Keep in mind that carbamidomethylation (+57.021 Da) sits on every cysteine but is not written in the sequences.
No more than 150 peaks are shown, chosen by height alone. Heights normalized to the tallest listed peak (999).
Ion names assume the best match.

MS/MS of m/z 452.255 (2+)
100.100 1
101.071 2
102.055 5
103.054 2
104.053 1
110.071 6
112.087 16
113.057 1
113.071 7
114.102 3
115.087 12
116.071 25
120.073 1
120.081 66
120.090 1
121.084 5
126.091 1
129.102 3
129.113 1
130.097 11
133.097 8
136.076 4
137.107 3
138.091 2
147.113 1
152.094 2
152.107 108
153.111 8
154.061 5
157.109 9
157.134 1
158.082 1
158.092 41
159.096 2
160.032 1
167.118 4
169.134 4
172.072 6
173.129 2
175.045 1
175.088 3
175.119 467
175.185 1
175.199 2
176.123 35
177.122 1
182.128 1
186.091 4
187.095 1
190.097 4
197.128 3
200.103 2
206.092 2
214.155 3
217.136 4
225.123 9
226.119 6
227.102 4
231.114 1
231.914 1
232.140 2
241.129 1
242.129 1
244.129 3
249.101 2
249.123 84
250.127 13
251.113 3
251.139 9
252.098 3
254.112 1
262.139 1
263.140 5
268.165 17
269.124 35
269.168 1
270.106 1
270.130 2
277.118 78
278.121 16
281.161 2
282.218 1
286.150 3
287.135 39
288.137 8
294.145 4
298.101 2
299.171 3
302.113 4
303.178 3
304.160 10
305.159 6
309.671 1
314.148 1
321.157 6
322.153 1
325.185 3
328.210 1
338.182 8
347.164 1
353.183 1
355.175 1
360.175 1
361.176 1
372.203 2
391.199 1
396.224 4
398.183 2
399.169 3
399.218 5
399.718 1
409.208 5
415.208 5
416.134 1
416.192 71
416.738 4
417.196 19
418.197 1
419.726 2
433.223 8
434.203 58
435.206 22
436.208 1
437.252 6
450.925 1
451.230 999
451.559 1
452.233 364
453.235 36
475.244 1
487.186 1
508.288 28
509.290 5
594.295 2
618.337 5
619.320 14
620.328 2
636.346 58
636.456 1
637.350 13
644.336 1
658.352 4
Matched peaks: 175.119 [y1] | 338.182 [y2] | 437.252 [y3] | 508.288 [y4] | 636.346 [y5] | 416.738 [y6++] | 268.165 [b2] | 396.224 [b3] | 157.109 [y1-H2O] | 158.092 [y1-NH3] | 321.157 [y2-NH3] | 619.320 [y5-NH3] | 251.139 [b2-NH3] | 200.103 [internal-QA] | 263.140 [internal-VY] | 299.171 [internal-QAV] | 325.185 [internal-K(cr)Q] | 101.071 [imm(Q)] | 112.087 [imm(R-NH3)] | 129.113 [imm(R)] | 136.076 [imm(Y)] | 159.096 [y1-NH3 isotope] | 176.123 [y1 isotope] | 269.168 [b2 isotope] | 509.290 [y4 isotope] | 620.328 [y5-NH3 isotope] | 637.350 [y5 isotope]
Candidate sequences:
#1 AK(cr)QAVYR (high)
PTMs: crotonylation on K2
Calculated mass: 902.4974 Da
Explained intensity: 25%
Bond coverage: 6 of 6
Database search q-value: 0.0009
Protein match: Protein ElaB (elaB, P0AEH7)
Protein positions: 65-71
Organism: Escherichia coli
Order not fixed by the main ion series: none

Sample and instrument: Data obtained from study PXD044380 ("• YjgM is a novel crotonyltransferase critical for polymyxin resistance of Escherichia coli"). The biological material was derived from Escherichia coli. The sample: material: whole-cell protein; genotype: wild type; extract: crotonyl-lysine peptide enrichment. Cleaved with trypsin. The peptide ions were fragmented by HCD; the mass spectrometer was Q Exactive.